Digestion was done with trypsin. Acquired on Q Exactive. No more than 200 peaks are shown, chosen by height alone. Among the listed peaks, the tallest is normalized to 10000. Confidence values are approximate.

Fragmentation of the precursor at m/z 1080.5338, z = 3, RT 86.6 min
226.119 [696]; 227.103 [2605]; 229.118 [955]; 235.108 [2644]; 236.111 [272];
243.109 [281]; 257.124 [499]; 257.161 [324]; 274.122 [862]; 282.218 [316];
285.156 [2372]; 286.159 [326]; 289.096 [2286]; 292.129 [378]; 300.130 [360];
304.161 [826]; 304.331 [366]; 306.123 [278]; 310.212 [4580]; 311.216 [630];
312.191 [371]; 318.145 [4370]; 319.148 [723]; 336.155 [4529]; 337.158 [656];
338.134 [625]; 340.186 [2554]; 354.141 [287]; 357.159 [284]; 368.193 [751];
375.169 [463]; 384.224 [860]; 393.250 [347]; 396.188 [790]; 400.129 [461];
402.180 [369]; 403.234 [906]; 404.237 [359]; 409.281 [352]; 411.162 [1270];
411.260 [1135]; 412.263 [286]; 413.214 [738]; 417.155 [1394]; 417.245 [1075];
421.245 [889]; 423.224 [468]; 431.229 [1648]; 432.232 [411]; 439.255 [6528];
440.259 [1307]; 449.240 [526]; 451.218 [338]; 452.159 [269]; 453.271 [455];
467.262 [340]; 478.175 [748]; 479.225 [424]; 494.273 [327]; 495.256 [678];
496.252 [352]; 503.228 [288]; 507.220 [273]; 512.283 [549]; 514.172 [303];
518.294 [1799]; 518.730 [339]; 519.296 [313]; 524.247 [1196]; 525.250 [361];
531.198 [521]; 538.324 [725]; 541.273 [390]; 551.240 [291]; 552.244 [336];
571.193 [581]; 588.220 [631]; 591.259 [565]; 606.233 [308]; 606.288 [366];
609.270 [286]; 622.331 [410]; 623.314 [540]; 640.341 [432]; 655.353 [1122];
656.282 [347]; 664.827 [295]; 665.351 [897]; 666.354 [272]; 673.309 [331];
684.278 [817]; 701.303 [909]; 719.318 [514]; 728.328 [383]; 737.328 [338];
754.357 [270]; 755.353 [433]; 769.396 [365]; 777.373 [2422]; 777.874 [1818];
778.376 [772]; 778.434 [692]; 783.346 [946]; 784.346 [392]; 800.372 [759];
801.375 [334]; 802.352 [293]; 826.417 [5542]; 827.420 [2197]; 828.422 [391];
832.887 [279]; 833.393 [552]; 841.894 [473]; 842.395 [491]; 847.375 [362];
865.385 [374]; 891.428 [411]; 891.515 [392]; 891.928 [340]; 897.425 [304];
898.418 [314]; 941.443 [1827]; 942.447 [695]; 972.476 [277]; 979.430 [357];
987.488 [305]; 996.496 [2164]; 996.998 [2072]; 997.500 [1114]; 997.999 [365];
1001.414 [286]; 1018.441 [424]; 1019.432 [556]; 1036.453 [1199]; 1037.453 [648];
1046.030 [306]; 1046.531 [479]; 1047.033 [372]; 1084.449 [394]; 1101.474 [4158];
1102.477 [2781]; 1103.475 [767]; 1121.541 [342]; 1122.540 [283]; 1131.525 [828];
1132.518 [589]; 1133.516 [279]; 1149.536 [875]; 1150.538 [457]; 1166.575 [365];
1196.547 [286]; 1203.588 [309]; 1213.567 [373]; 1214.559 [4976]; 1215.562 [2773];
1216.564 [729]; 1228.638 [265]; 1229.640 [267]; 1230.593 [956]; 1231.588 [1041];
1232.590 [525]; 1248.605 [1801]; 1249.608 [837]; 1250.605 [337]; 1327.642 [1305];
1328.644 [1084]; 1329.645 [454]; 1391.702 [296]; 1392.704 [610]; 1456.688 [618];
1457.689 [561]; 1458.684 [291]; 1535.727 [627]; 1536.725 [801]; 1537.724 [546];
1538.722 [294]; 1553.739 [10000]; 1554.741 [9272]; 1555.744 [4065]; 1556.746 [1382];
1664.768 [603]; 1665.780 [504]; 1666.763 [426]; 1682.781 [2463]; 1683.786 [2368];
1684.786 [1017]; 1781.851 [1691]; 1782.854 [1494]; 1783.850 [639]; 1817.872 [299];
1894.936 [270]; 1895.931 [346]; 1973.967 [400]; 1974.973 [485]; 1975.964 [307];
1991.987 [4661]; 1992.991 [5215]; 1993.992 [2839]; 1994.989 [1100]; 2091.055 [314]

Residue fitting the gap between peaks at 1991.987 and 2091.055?
The residue matching the gap of 99.068 is valine (V), residue mass 99.068.

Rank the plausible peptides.
YATIC(cam)QQNGLVPIVEPEILC(cam)DGNHTLER
Match confidence: 99%

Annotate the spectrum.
[(304.161, "y2 +ER"), (417.245, "y3 +L"), (518.294, "y4 +T"), (655.353, "y5 +H"), (769.396, "y6 +N"), (826.417, "y7 +G"), (941.443, "y8 +D"), (1101.474, "y9 +C(cam)"), (551.240, "y9(2+)"), (1214.559, "y10 +L"), (1327.642, "y11 +I"), (1456.688, "y12 +E"), (1553.739, "y13 +P"), (777.373, "y13(2+)"), (1682.781, "y14 +E"), (841.894, "y14(2+)"), (1781.851, "y15 +V"), (891.428, "y15(2+)"), (1894.936, "y16 +I"), (1991.987, "y17 +P"), (996.496, "y17(2+)"), (2091.055, "y18 +V"), (1046.030, "y18(2+)"), (235.108, "b2 +YA"), (336.155, "b3 +T"), (449.240, "b4 +I"), (609.270, "b5 +C(cam)"), (737.328, "b6 +Q"), (865.385, "b7 +Q"), (979.430, "b8 +N"), (1036.453, "b9 +G"), (1149.536, "b10 +L"), (1248.605, "b11 +V"), (1084.449, "y9-NH3"), (1196.547, "y10-H2O"), (1535.727, "y13-H2O"), (1536.725, "y13-NH3"), (1664.768, "y14-H2O"), (832.887, "y14-H2O(2+)"), (1973.967, "y17-H2O"), (987.488, "y17-H2O(2+)"), (318.145, "b3-H2O"), (431.229, "b4-H2O"), (591.259, "b5-H2O"), (719.318, "b6-H2O"), (847.375, "b7-H2O"), (1018.441, "b9-H2O"), (1019.432, "b9-NH3"), (1131.525, "b10-H2O"), (1230.593, "b11-H2O"), (1231.588, "b11-NH3"), (1895.931, "b17-NH3"), (421.245, "a4"), (1121.541, "a10"), (227.103, "internal-EP"), (229.118, "internal-VE"), (243.109, "internal-QN"), (257.124, "internal-QQ"), (274.122, "internal-IC(cam)"), (285.156, "internal-NGL"), (289.096, "internal-C(cam)Q"), (300.130, "internal-QNG"), (310.212, "internal-LVP"), (340.186, "internal-PEI"), (357.159, "internal-TIC(cam)-H2O"), (375.169, "internal-TIC(cam)"), (384.224, "internal-NGLV"), (402.180, "internal-IC(cam)Q"), (409.281, "internal-VPIV"), (413.214, "internal-QNGL"), (417.155, "internal-C(cam)QQ"), (439.255, "internal-PIVE"), (453.271, "internal-PEIL"), (503.228, "internal-TIC(cam)Q"), (531.198, "internal-C(cam)QQN"), (665.351, "internal-PIVEPE"), (728.328, "internal-PEILC(cam)D"), (236.111, "b2 isotope"), (286.159, "internal-NGL isotope"), (311.216, "internal-LVP isotope"), (319.148, "b3-H2O isotope"), (337.158, "b3 isotope"), (432.232, "b4-H2O isotope"), (440.259, "internal-PIVE isotope"), (519.296, "y4 isotope"), (666.354, "internal-PIVEPE isotope"), (777.874, "y13(2+) isotope"), (778.376, "y13(2+) 2nd isotope"), (827.420, "y7 isotope"), (828.422, "y7 2nd isotope"), (833.393, "y14-H2O(2+) isotope"), (842.395, "y14(2+) isotope"), (891.928, "y15(2+) isotope"), (942.447, "y8 isotope"), (996.998, "y17(2+) isotope"), (997.500, "y17(2+) 2nd isotope"), (997.999, "y17(2+) 3rd isotope"), (1037.453, "b9 isotope"), (1046.531, "y18(2+) isotope"), (1047.033, "y18(2+) 2nd isotope"), (1102.477, "y9 isotope"), (1103.475, "y9 2nd isotope"), (1122.540, "a10 isotope"), (1150.538, "b10 isotope"), (1215.562, "y10 isotope"), (1216.564, "y10 2nd isotope"), (1232.590, "b11-NH3 isotope"), (1249.608, "b11 isotope"), (1250.605, "b11 2nd isotope"), (1328.644, "y11 isotope"), (1329.645, "y11 2nd isotope"), (1457.689, "y12 isotope"), (1458.684, "y12 2nd isotope"), (1537.724, "y13-NH3 isotope"), (1538.722, "y13-NH3 2nd isotope"), (1554.741, "y13 isotope"), (1555.744, "y13 2nd isotope"), (1556.746, "y13 3rd isotope"), (1665.780, "y14-H2O isotope"), (1683.786, "y14 isotope"), (1684.786, "y14 2nd isotope"), (1782.854, "y15 isotope"), (1783.850, "y15 2nd isotope"), (1974.973, "y17-H2O isotope"), (1975.964, "y17-H2O 2nd isotope"), (1992.991, "y17 isotope"), (1993.992, "y17 2nd isotope"), (1994.989, "y17 3rd isotope")]

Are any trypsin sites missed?
It has none.

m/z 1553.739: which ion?
Assignment for m/z 1553.739: y13, i.e. the last 13 residues (PEILCDGNHTLER), charge 1+.